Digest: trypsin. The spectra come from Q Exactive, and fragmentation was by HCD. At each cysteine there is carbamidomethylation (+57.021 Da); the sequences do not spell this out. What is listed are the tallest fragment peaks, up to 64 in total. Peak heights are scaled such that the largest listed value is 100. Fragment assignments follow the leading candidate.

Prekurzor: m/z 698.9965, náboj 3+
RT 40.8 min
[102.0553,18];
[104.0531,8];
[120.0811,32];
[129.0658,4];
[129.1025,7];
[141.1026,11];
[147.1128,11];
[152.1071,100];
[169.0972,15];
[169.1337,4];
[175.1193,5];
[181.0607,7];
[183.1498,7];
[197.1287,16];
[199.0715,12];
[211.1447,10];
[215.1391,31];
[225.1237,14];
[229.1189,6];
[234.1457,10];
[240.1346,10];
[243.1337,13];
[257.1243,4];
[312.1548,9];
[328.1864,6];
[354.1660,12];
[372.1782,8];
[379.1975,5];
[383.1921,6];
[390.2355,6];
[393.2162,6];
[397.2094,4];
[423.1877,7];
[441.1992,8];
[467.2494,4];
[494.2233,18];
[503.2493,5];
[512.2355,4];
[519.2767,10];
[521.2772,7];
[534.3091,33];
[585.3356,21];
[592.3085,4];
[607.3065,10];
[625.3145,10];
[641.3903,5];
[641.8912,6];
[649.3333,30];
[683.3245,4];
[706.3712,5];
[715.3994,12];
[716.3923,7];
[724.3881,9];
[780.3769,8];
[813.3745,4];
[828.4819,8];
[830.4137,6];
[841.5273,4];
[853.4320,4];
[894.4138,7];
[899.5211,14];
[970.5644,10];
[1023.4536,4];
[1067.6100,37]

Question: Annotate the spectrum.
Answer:
m/z 147.11: y1 +K
m/z 393.22: y3 +M[+15.9949]V
m/z 521.28: y4 +Q
m/z 592.31: y5 +A
m/z 649.33: y6 +G
m/z 780.38: y7 +M
m/z 894.41: y8 +N
m/z 1023.45: y9 +E
m/z 512.24: y9++
m/z 243.13: b2 +EI
m/z 372.18: b3 +E
m/z 129.10: y1-H2O
m/z 585.34: y6-CH4SO
m/z 830.41: y8-CH4SO
m/z 225.12: b2-H2O
m/z 354.17: b3-H2O
m/z 467.25: b4-H2O
m/z 102.06: a1
m/z 215.14: a2
m/z 257.12: GAQ internal
m/z 423.19: EDK[+68.0262]-H2O internal
m/z 441.20: EDK[+68.0262] internal
m/z 104.05: imm(M)
m/z 120.08: imm(F)

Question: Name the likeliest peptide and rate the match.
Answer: EIELEDK[+68.0262]FENMGAQM[+15.9949]VK - 99%

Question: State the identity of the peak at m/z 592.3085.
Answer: The m/z 592.3085 peak is y5, meaning the last 5 residues (AQMVK), charge 1+.